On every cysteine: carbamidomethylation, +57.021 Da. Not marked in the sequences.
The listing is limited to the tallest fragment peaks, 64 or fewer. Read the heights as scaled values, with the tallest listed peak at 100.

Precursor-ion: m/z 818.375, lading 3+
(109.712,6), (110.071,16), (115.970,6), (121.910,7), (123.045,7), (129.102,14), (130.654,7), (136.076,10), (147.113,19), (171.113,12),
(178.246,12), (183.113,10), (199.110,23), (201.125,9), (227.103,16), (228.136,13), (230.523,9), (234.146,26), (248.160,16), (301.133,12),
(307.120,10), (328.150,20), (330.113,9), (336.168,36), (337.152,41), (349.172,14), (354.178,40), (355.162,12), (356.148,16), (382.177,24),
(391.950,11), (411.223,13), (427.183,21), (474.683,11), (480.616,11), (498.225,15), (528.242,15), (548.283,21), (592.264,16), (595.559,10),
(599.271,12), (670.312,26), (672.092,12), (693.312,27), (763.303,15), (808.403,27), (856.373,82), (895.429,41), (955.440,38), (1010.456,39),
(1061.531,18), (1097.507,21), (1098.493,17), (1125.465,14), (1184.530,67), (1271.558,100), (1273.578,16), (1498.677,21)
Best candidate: TPEEAAAGEVNLSSSDSPYHYTK
Certainty: near certain
Molecular formula: C105H157N27O41; Share of listed intensity explained: 61%; Bond coverage: 16 of 22; Protein's organism: Homo sapiens; Neutral mass: 2452.103 Da
Fragment annotation:
(109.712,6) [?], (110.071,16) [H immonium], (115.970,6) [?], (121.910,7) [?], (123.045,7) [?], (129.102,14) [y1-H2O], (130.654,7) [?], (136.076,10) [Y immonium], (147.113,19) [y1], (171.113,12) [a2],
(178.246,12) [?], (183.113,10) [internal LS-H2O], (199.110,23) [b2], (201.125,9) [internal LS], (227.103,16) [internal PE], (228.136,13) [internal NL], (230.523,9) [?], (234.146,26) [?], (248.160,16) [y2], (301.133,12) [internal YH],
(307.120,10) [?], (328.150,20) [b3], (330.113,9) [?], (336.168,36) [?], (337.152,41) [?], (349.172,14) [?], (354.178,40) [?], (355.162,12) [?], (356.148,16) [internal PEE], (382.177,24) [?],
(391.950,11) [?], (411.223,13) [y3], (427.183,21) [internal PEEA], (474.683,11) [?], (480.616,11) [?], (498.225,15) [?], (528.242,15) [?], (548.283,21) [y4], (592.264,16) [?], (595.559,10) [?],
(599.271,12) [b6], (670.312,26) [b7], (672.092,12) [?], (693.312,27) [?], (763.303,15) [?], (808.403,27) [y6], (856.373,82) [b9], (895.429,41) [y7], (955.440,38) [b10], (1010.456,39) [y8],
(1061.531,18) [?], (1097.507,21) [y9], (1098.493,17) [?], (1125.465,14) [?], (1184.530,67) [y10], (1271.558,100) [y11], (1273.578,16) [?], (1498.677,21) [y13]

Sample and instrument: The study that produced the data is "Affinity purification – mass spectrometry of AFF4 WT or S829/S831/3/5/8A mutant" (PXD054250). The sample was taken from Homo sapiens. Conditions of this sample: strain: HEK293T; material: cells; treatment: insulin; dose: 100 nM; time: 30 min; extract: anti-FLAG immunoprecipitation. Cleavage enzyme: trypsin. The instrument was Orbitrap Fusion Lumos. These are deconvoluted peaks, so an ion of higher charge, the precursor included, can appear at its 1+ m/z.